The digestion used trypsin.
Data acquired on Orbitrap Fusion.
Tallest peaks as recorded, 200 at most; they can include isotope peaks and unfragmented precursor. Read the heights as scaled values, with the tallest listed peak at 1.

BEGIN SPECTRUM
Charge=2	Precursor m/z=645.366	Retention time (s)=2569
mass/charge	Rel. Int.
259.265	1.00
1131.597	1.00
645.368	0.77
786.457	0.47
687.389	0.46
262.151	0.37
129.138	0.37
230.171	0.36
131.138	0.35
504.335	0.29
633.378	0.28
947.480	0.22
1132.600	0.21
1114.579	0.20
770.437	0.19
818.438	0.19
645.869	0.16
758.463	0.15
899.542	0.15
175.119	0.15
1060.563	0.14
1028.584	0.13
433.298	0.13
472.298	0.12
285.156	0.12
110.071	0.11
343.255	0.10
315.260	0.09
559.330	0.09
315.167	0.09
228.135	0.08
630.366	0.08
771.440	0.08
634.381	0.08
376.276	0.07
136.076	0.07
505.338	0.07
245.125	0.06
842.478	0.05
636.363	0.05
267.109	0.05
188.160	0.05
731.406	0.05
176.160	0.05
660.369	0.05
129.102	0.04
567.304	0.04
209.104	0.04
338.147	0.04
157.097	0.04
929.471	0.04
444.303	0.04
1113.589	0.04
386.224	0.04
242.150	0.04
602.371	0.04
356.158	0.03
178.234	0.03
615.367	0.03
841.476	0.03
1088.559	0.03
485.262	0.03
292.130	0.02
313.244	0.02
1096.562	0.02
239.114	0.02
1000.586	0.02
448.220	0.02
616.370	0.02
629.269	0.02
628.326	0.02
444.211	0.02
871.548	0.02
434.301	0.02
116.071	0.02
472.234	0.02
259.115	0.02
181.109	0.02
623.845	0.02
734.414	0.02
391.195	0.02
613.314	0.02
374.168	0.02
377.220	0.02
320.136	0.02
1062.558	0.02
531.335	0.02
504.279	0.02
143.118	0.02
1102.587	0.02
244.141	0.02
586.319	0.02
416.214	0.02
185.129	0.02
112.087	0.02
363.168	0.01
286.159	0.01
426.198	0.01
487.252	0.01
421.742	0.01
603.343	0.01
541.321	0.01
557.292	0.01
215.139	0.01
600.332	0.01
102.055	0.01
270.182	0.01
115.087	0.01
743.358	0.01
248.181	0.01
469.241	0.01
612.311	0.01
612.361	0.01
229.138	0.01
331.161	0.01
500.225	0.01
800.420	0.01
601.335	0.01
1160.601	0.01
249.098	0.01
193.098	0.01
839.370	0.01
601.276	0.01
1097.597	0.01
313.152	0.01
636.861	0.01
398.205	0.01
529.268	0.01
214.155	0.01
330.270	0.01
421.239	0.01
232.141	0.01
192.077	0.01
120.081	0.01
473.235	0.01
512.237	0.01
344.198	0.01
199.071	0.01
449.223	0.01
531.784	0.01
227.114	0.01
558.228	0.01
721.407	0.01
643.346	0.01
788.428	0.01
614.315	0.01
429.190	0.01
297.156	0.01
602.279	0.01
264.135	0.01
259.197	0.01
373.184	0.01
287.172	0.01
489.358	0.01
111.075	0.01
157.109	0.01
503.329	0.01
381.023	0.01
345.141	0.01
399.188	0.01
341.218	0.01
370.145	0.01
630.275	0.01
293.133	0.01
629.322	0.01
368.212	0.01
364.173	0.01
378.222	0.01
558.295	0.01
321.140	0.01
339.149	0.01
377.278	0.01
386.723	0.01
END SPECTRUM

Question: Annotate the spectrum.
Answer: 175.119 [y1+ +R], 262.151 [y2+ +S], 391.195 [y3+ +E], 504.279 [y4+ +I], 603.343 [y5+ +V], 660.369 [y6+ +G], 731.406 [y7+ +A], 818.438 [y8+ +S], 947.480 [y9+ +E], 343.255 [b1+ +(tmt)-L], 472.298 [b2+ +E], 559.330 [b3+ +S], 630.366 [b4+ +A], 687.389 [b5+ +G], 786.457 [b6+ +V], 899.542 [b7+ +I], 1028.584 [b8+ +E], 157.109 [y1-H2O+], 244.141 [y2-H2O+], 245.125 [y2-NH3+], 373.184 [y3-H2O+], 374.168 [y3-NH3+], 487.252 [y4-NH3+], 586.319 [y5-NH3+], 643.346 [y6-NH3+], 800.420 [y8-H2O+], 929.471 [y9-H2O+], 541.321 [b3-H2O+], 612.361 [b4-H2O+], 1097.597 [b9-H2O+], 315.260 [a1+], 444.303 [a2+], 531.335 [a3+], 602.371 [a4+], 758.463 [a6+], 871.548 [a7+], 1000.586 [a8+], 636.363 [parent-H2O++], 645.368 [parent++], 228.135 [internal-AGV], 270.182 [internal-GVI], 315.167 [internal-SAGV], 341.218 [internal-AGVI], 345.141 [internal-ESAG], 102.055 [imm(E)], 112.087 [imm(R-NH3)], 230.171 [whole tag], 129.138 [tag reporter], 131.138 [tag reporter], 229.138 [internal-AGV isotope], 636.861 [parent-H2O++ isotope], 645.869 [parent++ isotope]

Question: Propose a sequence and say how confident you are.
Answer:
- (tmt)-LESAGVIESR 99%

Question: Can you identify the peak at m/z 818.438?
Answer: m/z: 818.438 | Ion: y8+ | Description: the last 8 residues (SAGVIESR), charge 1+

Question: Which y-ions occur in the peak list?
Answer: y1, y2, y3, y4, y5, y6, y7, y8 and y9.

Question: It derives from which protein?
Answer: Global transcriptional regulator CodY (codY, P39779), residues 224 to 233.